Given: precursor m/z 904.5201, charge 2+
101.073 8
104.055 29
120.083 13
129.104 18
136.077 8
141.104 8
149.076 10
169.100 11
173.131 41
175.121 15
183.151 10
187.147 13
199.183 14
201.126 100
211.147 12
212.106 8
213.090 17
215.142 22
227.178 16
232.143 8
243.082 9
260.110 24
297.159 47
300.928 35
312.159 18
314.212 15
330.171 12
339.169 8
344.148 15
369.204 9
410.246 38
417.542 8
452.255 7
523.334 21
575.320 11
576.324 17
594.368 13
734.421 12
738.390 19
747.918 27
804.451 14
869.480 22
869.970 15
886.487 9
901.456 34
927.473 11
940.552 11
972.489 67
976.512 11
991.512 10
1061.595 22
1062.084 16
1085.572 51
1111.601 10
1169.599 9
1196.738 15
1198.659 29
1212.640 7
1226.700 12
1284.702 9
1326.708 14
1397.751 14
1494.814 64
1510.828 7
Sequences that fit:
1) TVIPAQLIAYYATLDR: 90%
PTMs: none | Theoretical neutral mass: 1806.9880 Da | Mass error: +20.8 ppm | Observed mass: 1807.026 Da | Order taken from the database: T1-V2, A12-D15
Fragment assignments: {"immonium Q": 101.073, "immonium Y": 136.077, "internal PA-CO": 141.104, "internal PA": 169.100, "a2+": 173.131, "y1+": 175.121, "internal IP-CO": 183.151, "internal TL-CO": 187.147, "internal LI-CO": 199.183, "b2+": 201.126, "internal IP": 211.147, "internal TL": 215.142, "internal LI": 227.178, "internal PAQ": 297.159, "internal TLD-H2O": 312.159, "b3+": 314.212, "internal TLD": 330.171, "internal IPAQ": 410.246, "y5+": 575.320, "internal PAQLIA": 594.368, "y6+": 738.390, "y13++": 747.918, "y14++": 804.451, "y7+": 901.456, "y8+": 972.489, "y9+": 1085.572, "y10+": 1198.659, "y11+": 1326.708, "y12+": 1397.751, "y13+": 1494.814}

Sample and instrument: Recorded for this sample: material: bacterial cells; medium: meat simulation medium; time: exponential growth phase. Enzyme used for proteolysis: trypsin. Instrument and fragmentation method: Q Exactive HF-X, HCD.